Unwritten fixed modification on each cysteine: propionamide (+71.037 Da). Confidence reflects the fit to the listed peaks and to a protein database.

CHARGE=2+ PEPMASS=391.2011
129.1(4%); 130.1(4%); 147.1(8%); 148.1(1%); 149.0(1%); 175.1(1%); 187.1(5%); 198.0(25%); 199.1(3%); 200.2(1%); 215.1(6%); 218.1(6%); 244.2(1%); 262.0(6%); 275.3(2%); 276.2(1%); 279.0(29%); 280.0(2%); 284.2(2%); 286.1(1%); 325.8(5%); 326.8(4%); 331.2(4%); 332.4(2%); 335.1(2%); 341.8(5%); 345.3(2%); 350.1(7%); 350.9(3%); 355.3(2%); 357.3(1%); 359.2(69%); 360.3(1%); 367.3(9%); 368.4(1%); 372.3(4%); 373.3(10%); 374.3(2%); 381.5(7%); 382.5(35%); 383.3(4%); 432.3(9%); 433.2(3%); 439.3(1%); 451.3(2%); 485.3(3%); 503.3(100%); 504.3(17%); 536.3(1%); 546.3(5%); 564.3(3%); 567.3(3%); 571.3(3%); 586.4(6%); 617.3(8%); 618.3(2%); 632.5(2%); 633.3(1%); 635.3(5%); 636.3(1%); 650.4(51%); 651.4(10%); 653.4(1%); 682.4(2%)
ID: MM(ox)ATIAK 99%
Theoretical neutral mass: 780.3874 Da | Precursor mass error: +0.3 ppm | Explained intensity: 58% | Cleavages seen: 6 of 6 | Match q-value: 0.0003 | Source protein: Pyruvate kinase (pyk, Q180P2) | Position in protein: 329-335 | Species: Clostridioides difficile | Measured neutral mass: 780.388 Da | Order taken from the database: none
Ions assigned: 503.3 y(5) | 650.4 y(6) | 382.5 prec-H2O^2 | 279.0 b(2) | 504.3 y(5) iso1 | 651.4 y(6) iso1 | 432.3 y(4) | 617.3 b(6)-H2O | 147.1 y(1) | 350.1 b(3) | 218.1 y(2) | 546.3 b(5)-H2O | 635.3 b(6) | 129.1 y(1)-H2O | 331.2 y(3) | 485.3 y(5)-H2O | 564.3 b(5) | 618.3 b(6)-H2O iso1 | 636.3 b(6) iso1

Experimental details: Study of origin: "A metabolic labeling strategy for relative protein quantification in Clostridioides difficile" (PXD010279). Derived from Clostridioides difficile 630. Recorded for this sample: strain: 630Δerm; material: cells; extract: cytosolic protein fraction; medium: brain heart infusion (BHI) complex medium; time: late exponential phase; internal standard: 15N-labelled cells grown on 15N-CDCM. For digestion, trypsin was used. MS instrument: LTQ Orbitrap Velos | fragmentation: CID. Fragment m/z values are accurate only to about 0.5.